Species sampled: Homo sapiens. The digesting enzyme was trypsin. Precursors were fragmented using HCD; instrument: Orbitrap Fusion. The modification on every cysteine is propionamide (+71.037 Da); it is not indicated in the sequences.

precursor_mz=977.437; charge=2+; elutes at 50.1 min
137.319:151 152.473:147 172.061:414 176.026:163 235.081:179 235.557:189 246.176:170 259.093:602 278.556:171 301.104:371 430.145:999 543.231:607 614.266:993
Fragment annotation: 172.061 b1; 301.104 b2; 430.145 b3; 543.231 b4; 259.093 internal-EE
Best candidate: (ac)-EEELQHSHCVNCVSR, very likely, 90%
Modified residues: acetylation on the N-terminus
Chemical formula: C78H124N26O29S2
Calculated monoisotopic mass: 1952.8469 Da
Bonds covered: 4 of 14
Protein match: F-box only protein 30 (FBXO30, Q8TB52)
Residues: 2-16
Protein's organism: Homo sapiens
Order taken from the database: Q5-R15